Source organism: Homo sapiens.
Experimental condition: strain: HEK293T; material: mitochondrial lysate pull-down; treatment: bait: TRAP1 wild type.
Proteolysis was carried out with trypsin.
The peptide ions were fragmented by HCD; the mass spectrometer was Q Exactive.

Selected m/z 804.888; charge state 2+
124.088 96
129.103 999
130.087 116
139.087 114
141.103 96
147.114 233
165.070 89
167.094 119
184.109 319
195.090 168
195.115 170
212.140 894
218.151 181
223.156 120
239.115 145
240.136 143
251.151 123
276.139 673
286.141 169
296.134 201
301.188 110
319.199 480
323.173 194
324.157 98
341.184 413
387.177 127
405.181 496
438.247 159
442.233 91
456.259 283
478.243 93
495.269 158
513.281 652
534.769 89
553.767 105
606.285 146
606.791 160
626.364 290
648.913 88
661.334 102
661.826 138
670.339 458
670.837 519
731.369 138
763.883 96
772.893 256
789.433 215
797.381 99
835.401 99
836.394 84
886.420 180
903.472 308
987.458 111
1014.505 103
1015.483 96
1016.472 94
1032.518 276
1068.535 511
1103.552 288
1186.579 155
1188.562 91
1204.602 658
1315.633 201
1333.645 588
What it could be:
1. M(ox)KETAENYLGHTAK	0.99
Matched intensity: 64%
Backbone bonds with an ion: 13 of 13
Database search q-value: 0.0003
Protein match: Stress-70 protein, mitochondrial (HSPA9, P38646)
Position in protein: 174-187
Protein's organism: Homo sapiens
Precursor neutral mass: 1607.761 Da
Residues whose order the peaks leave open: none
Peak assignments:
  129.103 y1-H2O
  130.087 y1-NH3
  147.114 y1
  167.094 internal-GH-CO
  195.090 internal-GH
  212.140 b2-CH4SO
  218.151 y2
  239.115 internal-HT
  276.139 b2
  301.188 y3-H2O
  319.199 y3
  341.184 b3-CH4SO
  405.181 b3
  438.247 y4-H2O
  442.233 b4-CH4SO
  456.259 y4
  495.269 y5-H2O
  513.281 y5
  626.364 y6
  731.369 y13^2
  772.893 precursor-CH4SO^2
  789.433 y7
  903.472 y8
  1014.505 y9-H2O
  1015.483 y9-NH3
  1032.518 y9
  1103.552 y10
  1204.602 y11
  1315.633 y12-H2O
  1333.645 y12